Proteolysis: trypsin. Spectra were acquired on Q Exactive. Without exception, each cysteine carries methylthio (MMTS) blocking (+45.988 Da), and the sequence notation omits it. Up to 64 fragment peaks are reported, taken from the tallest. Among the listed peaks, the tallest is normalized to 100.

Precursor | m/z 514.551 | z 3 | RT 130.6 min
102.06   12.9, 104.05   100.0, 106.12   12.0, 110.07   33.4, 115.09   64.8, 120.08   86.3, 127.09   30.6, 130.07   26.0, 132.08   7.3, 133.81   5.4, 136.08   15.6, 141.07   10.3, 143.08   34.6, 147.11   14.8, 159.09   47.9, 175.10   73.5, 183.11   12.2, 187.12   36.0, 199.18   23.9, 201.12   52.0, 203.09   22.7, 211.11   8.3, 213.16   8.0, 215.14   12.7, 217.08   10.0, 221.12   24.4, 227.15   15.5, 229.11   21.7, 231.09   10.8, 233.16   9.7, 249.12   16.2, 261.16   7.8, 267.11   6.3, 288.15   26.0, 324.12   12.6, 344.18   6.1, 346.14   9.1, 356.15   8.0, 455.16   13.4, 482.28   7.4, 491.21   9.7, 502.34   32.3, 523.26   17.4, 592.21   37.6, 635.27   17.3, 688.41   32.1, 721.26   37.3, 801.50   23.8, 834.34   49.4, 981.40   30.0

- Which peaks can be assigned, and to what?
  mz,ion
324.12,y2
455.16,y3
592.21,y4
721.26,y5
834.34,y6
981.40,y7
491.21,y7++
143.08,b2
115.09,a2
217.08,internal-DT
233.16,internal-FL-CO
249.12,internal-TF
261.16,internal-FL
267.11,internal-EH
102.06,Imm-E
104.05,Imm-M
110.07,Imm-H
120.08,Imm-F

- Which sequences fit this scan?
  AAMADTFLEHMCR [99%]

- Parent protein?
  Pyruvate kinase PKM (PKM, P00548), residues 19 to 31; the same sequence is also encoded elsewhere (other genes: 1).